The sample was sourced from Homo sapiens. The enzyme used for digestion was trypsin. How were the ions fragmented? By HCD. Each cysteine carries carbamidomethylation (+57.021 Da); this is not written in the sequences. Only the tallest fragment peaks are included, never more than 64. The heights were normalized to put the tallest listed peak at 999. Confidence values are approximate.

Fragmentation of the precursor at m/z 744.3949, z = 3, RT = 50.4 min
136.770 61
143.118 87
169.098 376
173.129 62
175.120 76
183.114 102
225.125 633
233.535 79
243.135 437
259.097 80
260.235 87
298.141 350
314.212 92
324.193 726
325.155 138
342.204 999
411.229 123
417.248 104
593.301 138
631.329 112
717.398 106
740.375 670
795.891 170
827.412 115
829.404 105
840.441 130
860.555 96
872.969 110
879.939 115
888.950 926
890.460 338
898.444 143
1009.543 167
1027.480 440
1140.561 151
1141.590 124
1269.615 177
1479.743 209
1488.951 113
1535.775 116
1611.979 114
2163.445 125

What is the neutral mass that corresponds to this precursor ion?
In daltons, 2230.163, from (m/z − 1.00728) × 3.

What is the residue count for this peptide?
Peptide length = 20 residues.

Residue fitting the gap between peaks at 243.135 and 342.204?
A gap of 99.069 fits valine (V), residue mass 99.068.

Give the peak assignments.
175.120 y1 | 417.248 y3 | 740.375 y6 | 827.412 y7 | 898.444 y8 | 1027.480 y9 | 1140.561 y10 | 1269.615 y11 | 1479.743 y13 | 888.950 y16²⁺ | 243.135 b2 | 342.204 b3 | 795.891 y14-H2O²⁺ | 879.939 y16-H2O²⁺ | 225.125 b2-H2O | 324.193 b3-H2O | 314.212 a3 | 169.098 internal PA | 298.141 internal PAE | 411.229 internal LPAE

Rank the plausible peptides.
(ac)-VTVLPAEPIEIEASHADIER
Confidence in the match: firm, 99%

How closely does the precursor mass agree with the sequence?
Calculated m/z: 744.3900; error: +6.6 ppm.

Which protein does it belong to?
Ras association domain-containing protein 8 (RASSF8, Q8NHQ8), residues 360 to 379.